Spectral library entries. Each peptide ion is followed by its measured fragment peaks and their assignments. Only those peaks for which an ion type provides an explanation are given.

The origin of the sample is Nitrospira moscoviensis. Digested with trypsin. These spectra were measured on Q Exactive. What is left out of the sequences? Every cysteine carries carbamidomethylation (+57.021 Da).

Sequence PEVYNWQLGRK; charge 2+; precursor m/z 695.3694
101.072 [1.4] imm. Q
102.056 [2.3] imm. E
129.103 [8.0] y1-18
130.086 [3.2] y1-17
136.076 [11.4] imm. Y
147.113 [4.3] y1
159.092 [3.8] imm. W
199.108 [47.7] a2
201.125 [3.8] int(EV-28)
227.103 [100.0] b2
229.118 [2.3] int(EV)
235.144 [4.3] int(VY-28)
263.139 [1.9] int(VY)
273.136 [1.4] int(NW-28)
278.114 [4.1] int(YN)
298.176 [1.6] a3
301.131 [1.3] int(NW)
303.213 [1.1] y2
326.172 [28.9] b3
343.208 [1.9] y3-17
360.236 [7.8] y3
377.183 [1.9] int(VYN)
456.292 [2.7] y4-17
461.238 [2.8] a4
489.233 [3.1] b4
584.348 [2.2] y5-17
586.250 [1.7] b5-17
592.249 [1.5] int(YNWQ)
601.379 [12.5] y5
770.429 [1.6] y6-17
787.459 [13.5] y6
884.478 [5.2] y7-17
901.501 [19.9] y7
1047.535 [5.3] y8-17
1064.567 [27.2] y8
1146.600 [3.4] y9-17
1163.634 [15.9] y9
1275.646 [1.9] y10-17
1292.677 [6.9] y10
Confidence: confident

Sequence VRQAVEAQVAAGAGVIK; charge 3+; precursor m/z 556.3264
120.081 [47.8] b2-17^2
129.103 [100.0] y1-18
130.087 [28.6] y1-17
147.113 [32.9] y1
186.088 [8.0] int(GAG)
200.103 [27.8] int(AAG)
242.188 [7.3] y2-18
257.125 [7.6] int(AGAG)
260.198 [29.2] y2
285.157 [10.7] int(GAGV)
300.158 [13.9] int(AVE)
455.274 [21.1] b4
526.348 [7.3] a5
544.346 [34.7] y6
548.311 [18.7] y12-18^2
554.342 [37.1] b5
615.388 [39.7] y7
683.385 [61.0] b6
686.419 [56.0] y8
754.419 [34.8] b7
785.496 [23.0] y9
854.484 [19.3] a8
882.479 [56.6] b8
Confidence: confident

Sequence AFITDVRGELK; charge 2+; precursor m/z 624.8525
88.040 [6.5] imm. D
102.056 [10.8] imm. E
112.088 [5.1] imm. R-17
120.081 [97.1] imm. F
129.103 [62.2] y1-18
130.087 [33.1] y1-17
147.113 [51.0] y1
191.118 [100.0] a2
219.113 [70.8] b2
260.197 [17.1] y2
332.198 [5.4] b3
459.257 [5.1] y8^2
602.361 [9.0] y5
701.432 [41.2] y6
816.458 [13.0] y7
899.492 [5.2] y8-18
900.472 [5.1] y8-17
917.506 [47.0] y8
1030.591 [24.1] y9
Confidence: confident

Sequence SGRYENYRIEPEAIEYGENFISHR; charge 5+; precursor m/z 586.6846
201.123 [11.9] int(IS)
215.140 [23.7] int(IE-28)
221.094 [6.6] int(YG)
227.103 [10.6] int(EP)
234.125 [13.6] int(NF-28)
243.135 [11.7] int(IE)
244.093 [6.1] int(EN)
262.119 [9.4] int(NF)
288.134 [16.6] b5-18^2
301.115 [13.0] int(GEN)
301.159 [6.4] b3
312.178 [17.5] y2
382.183 [6.6] y3-17
387.209 [9.6] y6^2
399.212 [72.7] y3
480.240 [22.7] y8^2
512.296 [51.8] y4
513.742 [6.4] b8^2
561.769 [21.8] y9^2
570.277 [7.9] b9^2
593.270 [7.8] b5
617.288 [13.0] y10-18^2
626.298 [11.9] y10^2
634.807 [49.0] b10^2
659.364 [25.0] y5
683.328 [10.6] b11^2
747.852 [100.0] b12^2
773.409 [34.3] y6
783.368 [57.6] b13^2
839.911 [13.2] b14^2
904.445 [18.4] b15^2
959.476 [34.9] y8
1122.541 [7.4] y9
1251.575 [10.5] y10
Confidence: confident

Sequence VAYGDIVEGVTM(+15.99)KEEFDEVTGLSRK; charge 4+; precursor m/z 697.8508
240.134 [7.2] int(GVT-18)
258.145 [16.3] int(GVT)
286.141 [47.9] int(GDI)
292.131 [7.3] int(AYG)
331.204 [10.7] y6^2
336.120 [94.5] int(YGD)
385.211 [13.8] int(GDIV)
390.246 [15.6] y3
407.155 [16.3] int(AYGD)
449.205 [11.8] int(YGDI)
503.333 [7.9] y4
506.228 [8.4] b5
560.354 [54.6] y5
619.309 [9.0] b6
661.401 [100.0] y6
760.470 [24.3] y7
769.401 [7.2] y13^2
842.919 [6.3] y14^2
861.437 [9.6] y15-64^2
889.518 [27.6] y8
893.447 [9.3] y15^2
893.944 [11.7] y15^2+i
939.481 [18.8] y17-64^2
971.477 [13.3] y17^2
1004.014 [18.3] y18-64^2
1004.528 [39.4] y9
1027.001 [9.0] y18-18^2
1036.012 [14.3] y18^2
1085.545 [10.7] y19^2
1151.611 [21.1] y10
1280.656 [16.5] y11
1409.694 [17.6] y12
1537.772 [8.4] y13
Confidence: confident